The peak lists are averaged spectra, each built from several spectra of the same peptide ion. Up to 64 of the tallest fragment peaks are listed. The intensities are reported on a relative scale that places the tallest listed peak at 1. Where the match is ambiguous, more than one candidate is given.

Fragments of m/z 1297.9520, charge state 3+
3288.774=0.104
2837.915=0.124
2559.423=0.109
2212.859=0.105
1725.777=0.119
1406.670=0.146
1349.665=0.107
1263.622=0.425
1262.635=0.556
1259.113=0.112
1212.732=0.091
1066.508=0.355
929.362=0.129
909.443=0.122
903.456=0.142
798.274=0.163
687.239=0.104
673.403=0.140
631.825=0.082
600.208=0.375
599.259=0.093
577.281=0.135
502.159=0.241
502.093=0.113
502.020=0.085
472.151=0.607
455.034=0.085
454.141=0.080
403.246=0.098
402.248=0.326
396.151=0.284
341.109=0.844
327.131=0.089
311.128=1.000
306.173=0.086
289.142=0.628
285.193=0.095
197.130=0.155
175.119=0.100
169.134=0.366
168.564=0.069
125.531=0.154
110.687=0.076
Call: E(pyro)N(deam)GGMQSELMDQTNLPVILLGFDGSPVYDDTAVLNR (fairly confident)
PTMs: cyclisation to pyroglutamate on E1 and deamidation on N2
Chemical formula: C168H263N43O59S2
Intensity explained: 58%
Backbone bonds with an ion: 14 of 35
Species: Escherichia coli
Order not shown by the fragments: E1-G4, E8-L9, M10-L20, G21-D23, P26-V27, T31-V33, L34-N35
Interpreted peaks: internal-PV-CO = 169.134, y1 = 175.119, internal-PV = 197.130, b4 = 341.109, y3 = 402.248, y3 iso1 = 403.246, b5-H2O = 454.141, b5 = 472.151, b6 = 600.208, y11 2+ = 631.825, y6 = 673.403, b7 = 687.239, b8-H2O = 798.274, y8 = 903.456, b9 = 929.362, y9 = 1066.508, y11 = 1262.635, y11 iso1 = 1263.622, y12 = 1349.665, y13 = 1406.670, y16 = 1725.777

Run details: Taxon: Escherichia coli. For these spectra the fragmentation method was HCD.